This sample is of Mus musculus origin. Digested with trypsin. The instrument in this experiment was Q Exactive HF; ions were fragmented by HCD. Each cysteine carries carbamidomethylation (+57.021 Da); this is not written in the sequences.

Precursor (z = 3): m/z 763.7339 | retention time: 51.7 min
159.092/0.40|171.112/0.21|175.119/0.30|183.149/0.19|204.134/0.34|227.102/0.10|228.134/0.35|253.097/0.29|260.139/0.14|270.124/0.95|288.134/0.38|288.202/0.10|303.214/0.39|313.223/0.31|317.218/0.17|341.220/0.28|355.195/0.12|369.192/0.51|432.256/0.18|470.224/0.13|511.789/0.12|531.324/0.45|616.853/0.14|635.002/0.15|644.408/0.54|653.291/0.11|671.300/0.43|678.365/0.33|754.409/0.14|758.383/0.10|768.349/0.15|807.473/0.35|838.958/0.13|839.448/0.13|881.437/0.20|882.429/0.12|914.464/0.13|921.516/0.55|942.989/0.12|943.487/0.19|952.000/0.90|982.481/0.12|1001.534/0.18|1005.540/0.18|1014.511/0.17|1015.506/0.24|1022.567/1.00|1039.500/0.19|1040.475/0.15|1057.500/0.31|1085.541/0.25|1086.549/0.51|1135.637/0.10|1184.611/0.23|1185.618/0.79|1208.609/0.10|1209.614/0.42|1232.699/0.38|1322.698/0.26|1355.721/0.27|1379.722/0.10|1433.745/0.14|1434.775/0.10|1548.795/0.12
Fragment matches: 175.119 y1 +R, 303.214 y2 +K, 432.256 y3 +E, 531.324 y4 +V, 644.408 y5 +I, 807.473 y6 +Y, 921.516 y7 +N, 1022.567 y8 +T, 511.789 y8(2+), 1135.637 y9 +I, 1232.699 y10 +P, 616.853 y10(2+), 1548.795 y14, 838.958 y15(2+) +K, 952.000 y17(2+) +PE, 635.002 y17(3+), 1001.534 y18(2+) +V, 288.134 b2 +WT, 1057.500 b10, 1005.540 y8-NH3, 942.989 y17-H2O(2+), 943.487 y17-NH3(2+), 270.124 b2-H2O, 369.192 b3-H2O, 1040.475 b10-NH3, 260.139 a2, 227.102 PE internal, 355.195 PEK internal, 470.224 PEKD internal, 159.092 imm W
Proposed sequence: WTVPEKDGGSPITNYIVEKR
Probability: 0.99
Runners-up: none in contention
PTMs: none; Elemental formula: C103H161N27O32; Monoisotopic mass: 2288.1801 Da; Explained intensity: 55%; Protein match: Titin (Ttn, A2ASS6); Measured neutral mass: 2288.180 Da; Order not shown by the fragments: W1-T2, P4-E5, D7-S10